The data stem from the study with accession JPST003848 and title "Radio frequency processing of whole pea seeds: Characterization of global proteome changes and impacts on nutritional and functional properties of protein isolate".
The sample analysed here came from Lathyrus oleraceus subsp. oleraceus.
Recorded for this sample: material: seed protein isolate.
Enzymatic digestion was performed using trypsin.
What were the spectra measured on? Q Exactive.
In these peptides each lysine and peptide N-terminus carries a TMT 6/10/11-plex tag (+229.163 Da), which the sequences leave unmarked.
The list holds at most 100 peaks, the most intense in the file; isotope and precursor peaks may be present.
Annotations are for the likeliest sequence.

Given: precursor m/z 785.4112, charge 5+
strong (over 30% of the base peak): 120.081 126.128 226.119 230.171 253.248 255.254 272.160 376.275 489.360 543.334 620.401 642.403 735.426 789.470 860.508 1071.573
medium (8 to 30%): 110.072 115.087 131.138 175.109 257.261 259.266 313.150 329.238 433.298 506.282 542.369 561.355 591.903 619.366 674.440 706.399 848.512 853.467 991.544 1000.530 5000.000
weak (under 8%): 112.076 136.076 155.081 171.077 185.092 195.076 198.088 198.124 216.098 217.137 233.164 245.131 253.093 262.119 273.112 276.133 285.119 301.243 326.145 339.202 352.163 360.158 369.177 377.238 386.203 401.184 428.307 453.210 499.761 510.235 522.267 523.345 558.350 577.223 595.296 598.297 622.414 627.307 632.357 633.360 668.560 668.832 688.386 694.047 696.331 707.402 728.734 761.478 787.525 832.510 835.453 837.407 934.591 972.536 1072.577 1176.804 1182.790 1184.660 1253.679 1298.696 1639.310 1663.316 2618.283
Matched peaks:
y1	376.275
y2	489.360
y3	620.401
y4	735.426
y5	848.512
b1	329.238
b2	428.307
b3	543.334
b4	642.403
b5	789.470
b6	860.508
b7	991.544
a1	301.243
a5	761.478
a6	832.510
int QS-H2O	198.088
int PQ-CO	198.124
int QS	216.098
int ML-CO	217.137
int PQ	226.119
int ML	245.131
int DH	253.093
int FQ	276.133
int PQS	313.150
int VDH	352.163
int MLD	360.158
immonium H	110.072
immonium F	120.081
cleaved tag	230.171
reporter ion	126.128
reporter ion	131.138
Peptide call: VVDVFAMPQSGTGVSVEAVDHVFQTNMLDMLK [0.90]
Molecular formula: C168[13C]8H282N40[15N]2O52S3 | Precursor mass error: +2.8 ppm | Matched intensity: 55% | Cleavages seen: 12 of 31 | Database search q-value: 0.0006 | Measured neutral mass: 3922.020 Da | Order not shown by the fragments: P8-M27